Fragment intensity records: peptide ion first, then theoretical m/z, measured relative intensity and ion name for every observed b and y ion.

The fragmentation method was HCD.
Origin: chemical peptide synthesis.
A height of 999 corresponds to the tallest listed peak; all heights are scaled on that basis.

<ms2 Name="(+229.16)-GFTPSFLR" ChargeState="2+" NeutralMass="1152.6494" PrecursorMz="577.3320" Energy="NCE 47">
<MZ>175.119 287.192 288.203 434.260 435.271 522.303 535.308 619.356 719.393 720.404 866.461 867.472</MZ>
<intensity>999 380 120 500 150 20 679 130 220 130 20 20</intensity>
<ann>"y(1)" "b(1)" "y(2)" "b(2)" "y(3)" "y(4)" "b(3)" "y(5)" "b(5)" "y(6)" "b(6)" "y(7)"</ann>
</ms2>

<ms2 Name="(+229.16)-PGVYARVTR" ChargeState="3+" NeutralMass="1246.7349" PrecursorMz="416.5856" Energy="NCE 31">
<MZ>175.119 188.121 266.172 276.167 301.690 375.235 383.222 384.244 432.756 437.261 461.267 483.313 486.795 537.319 602.373 646.376 717.413 765.437 921.526</MZ>
<intensity>490 10 30 120 60 290 50 599 20 250 130 999 50 320 20 310 80 60 40</intensity>
<ann>"y(1)" "y(3)++" "y(4)++" "y(2)" "y(5)++" "y(3)" "y(6)++" "b(2)" "y(7)++" "b(6)++" "y(8)++" "b(3)" "b(7)++" "b(8)++" "y(5)" "b(4)" "b(5)" "y(6)" "y(8)"</ann>
</ms2>

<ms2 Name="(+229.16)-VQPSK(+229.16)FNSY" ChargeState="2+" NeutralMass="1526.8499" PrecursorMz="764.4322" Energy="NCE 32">
<MZ>182.081 269.113 329.239 457.297 499.824 536.287 554.350 573.358 630.379 641.382 673.895 887.482 974.514 1071.567 1145.708 1199.626</MZ>
<intensity>20 20 679 749 170 20 20 120 280 70 150 90 110 999 20 300</intensity>
<ann>"y(1)" "y(2)" "b(1)" "b(2)" "b(5)++" "y(7)++" "b(3)" "b(6)++" "b(7)++" "b(4)" "b(8)++" "y(5)" "y(6)" "y(7)" "b(6)" "y(8)"</ann>
</ms2>

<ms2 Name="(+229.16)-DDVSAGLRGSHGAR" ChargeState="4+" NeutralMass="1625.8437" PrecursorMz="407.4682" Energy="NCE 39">
<MZ>175.119 220.622 246.156 303.178 327.849 345.197 370.699 427.241 440.236 455.752 460.224 491.270 522.288 527.268 534.786 559.292 584.290 594.315 646.325</MZ>
<intensity>170 20 20 140 20 170 20 20 40 250 999 240 10 30 250 130 110 20 40</intensity>
<ann>"y(1)" "y(4)++" "y(2)" "y(3)" "y(10)+++" "b(1)" "y(7)++" "y(8)++" "y(4)" "y(9)++" "b(2)" "y(10)++" "b(8)++" "y(5)" "y(11)++" "b(3)" "y(6)" "b(10)++" "b(4)"</ann>
</ms2>

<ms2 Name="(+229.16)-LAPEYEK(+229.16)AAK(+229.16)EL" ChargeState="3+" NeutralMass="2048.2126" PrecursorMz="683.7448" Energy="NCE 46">
<MZ>343.254 414.291 511.344 559.371 618.402 623.892 640.387 645.379 680.897 689.440 705.424 716.416 760.477 769.945 803.450 818.472 853.990 932.493 1117.734</MZ>
<intensity>999 569 20 40 100 10 110 30 30 120 60 20 120 20 60 70 30 50 20</intensity>
<ann>"b(1)" "b(2)" "b(3)" "y(6)++" "y(3)" "y(7)++" "b(4)" "b(7)++" "b(8)++" "y(4)" "y(8)++" "b(9)++" "y(5)" "y(9)++" "b(5)" "y(10)++" "y(11)++" "b(6)" "y(6)"</ann>
</ms2>

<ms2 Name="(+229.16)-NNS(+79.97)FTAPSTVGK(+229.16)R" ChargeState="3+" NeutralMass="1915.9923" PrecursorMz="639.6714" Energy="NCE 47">
<MZ>175.119 266.692 295.203 344.213 344.737 395.261 438.777 458.256 487.303 522.822 532.377 589.398 646.880 688.467 730.379 789.514 876.546 973.599 1044.636 1145.684</MZ>
<intensity>999 20 60 819 80 50 30 709 430 120 70 130 40 80 30 30 70 360 100 70</intensity>
<ann>"y(1)" "y(2)++" "y(3)++" "b(1)" "y(4)++" "y(5)++" "y(6)++" "b(2)" "y(7)++" "y(8)++" "y(2)" "y(3)" "y(10)++" "y(4)" "y(11)++" "y(5)" "y(6)" "y(7)" "y(8)" "y(9)"</ann>
</ms2>

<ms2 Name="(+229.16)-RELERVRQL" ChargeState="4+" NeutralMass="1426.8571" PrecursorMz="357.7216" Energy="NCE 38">
<MZ>132.102 193.639 258.161 305.185 314.703 336.219 338.208 379.224 390.242 400.741 416.262 457.283 506.809 515.330 521.804</MZ>
<intensity>275 699 724 999 400 225 175 649 425 674 275 549 599 575 200</intensity>
<ann>"y(1)" "b(1)++" "b(2)++" "b(5)+++" "b(3)++" "y(5)++" "b(6)+++" "b(4)++" "b(7)+++" "y(6)++" "y(3)" "y(7)++" "b(6)++" "y(4)" "y(8)++"</ann>
</ms2>

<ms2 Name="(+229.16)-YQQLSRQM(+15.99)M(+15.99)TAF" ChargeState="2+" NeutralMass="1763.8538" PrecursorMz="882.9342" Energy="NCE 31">
<MZ>166.086 237.123 338.171 393.234 485.206 503.288 521.292 567.317 640.835 649.351 714.352 762.435 764.876 800.395 849.467 1003.434 1005.568 1133.626 1280.662 1372.635 1528.745</MZ>
<intensity>87 116 72 999 58 391 637 376 246 637 203 695 492 941 405 116 203 72 58 159 58</intensity>
<ann>"y(1)" "y(2)" "y(3)" "b(1)" "y(4)" "b(6)++" "b(2)" "b(7)++" "b(8)++" "b(3)" "b(9)++" "b(4)" "b(10)++" "b(11)++" "b(5)" "y(8)" "b(6)" "b(7)" "b(8)" "y(11)" "b(10)"</ann>
</ms2>

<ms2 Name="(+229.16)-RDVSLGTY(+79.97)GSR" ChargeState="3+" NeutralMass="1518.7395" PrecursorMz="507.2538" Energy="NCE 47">
<MZ>175.119 193.639 251.153 262.151 300.687 319.172 332.129 344.203 386.271 400.745 429.256 479.780 501.298 562.202 600.367 663.250 687.399 720.271 800.483 833.355 857.504 920.387 958.552 1019.456</MZ>
<intensity>460 210 999 80 60 280 40 210 50 70 200 120 100 240 40 100 90 390 20 60 40 40 20 10</intensity>
<ann>"y(1)" "b(1)++" "b(2)++" "y(2)" "b(3)++" "y(3)" "y(5)++" "b(4)++" "b(1)" "b(5)++" "b(6)++" "b(7)++" "b(2)" "y(4)" "b(3)" "y(5)" "b(4)" "y(6)" "b(5)" "y(7)" "b(6)" "y(8)" "b(7)" "y(9)"</ann>
</ms2>